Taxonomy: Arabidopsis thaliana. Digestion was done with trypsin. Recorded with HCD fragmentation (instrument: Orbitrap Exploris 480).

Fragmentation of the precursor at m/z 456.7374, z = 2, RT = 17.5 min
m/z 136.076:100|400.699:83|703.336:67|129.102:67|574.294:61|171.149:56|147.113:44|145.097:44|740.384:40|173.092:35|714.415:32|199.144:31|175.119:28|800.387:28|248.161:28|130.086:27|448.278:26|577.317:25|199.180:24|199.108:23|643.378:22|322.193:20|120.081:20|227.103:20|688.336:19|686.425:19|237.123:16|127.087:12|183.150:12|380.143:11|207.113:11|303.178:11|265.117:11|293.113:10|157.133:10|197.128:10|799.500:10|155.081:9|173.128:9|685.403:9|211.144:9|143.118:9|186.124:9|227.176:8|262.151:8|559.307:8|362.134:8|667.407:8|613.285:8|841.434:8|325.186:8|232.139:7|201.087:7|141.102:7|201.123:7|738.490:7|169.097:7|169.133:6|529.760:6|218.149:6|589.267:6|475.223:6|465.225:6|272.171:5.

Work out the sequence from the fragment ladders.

The precursor at m/z 456.7374 with charge 2+ has a neutral mass of 911.460 Da.

y series from the C-terminal end, starting value H2O + H+ (19.018):
y1 147.113: +128.095 = K
y2 248.161: +101.048 = T
y4 448.278: +200.117 = maybe L/I + S, or T + V; order not shown
y5 577.317: +129.039 = E
y6 740.384: +163.067 = Y
y7 841.434: +101.050 = T
From the final y ion to the whole peptide (MH+): 71.03 = A

Reading, N- to C-terminus: ATYE<gap 200.117>TK (unresolved stretches are given as masses).

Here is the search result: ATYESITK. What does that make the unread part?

The gap of 200.117 is SI, calculated 200.116.
The whole peptide comes to 911.460 Da, against 911.460 measured.

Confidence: 99%
What each peak is:
147.113 → y1
248.161 → y2
448.278 → y4
577.317 → y5
740.384 → y6
841.434 → y7
173.092 → b2
129.102 → y1-H2O
130.086 → y1-NH3
559.307 → y5-H2O
155.081 → b2-H2O
145.097 → a2
362.134 → internal YES-H2O
380.143 → internal YES
136.076 → immonium Y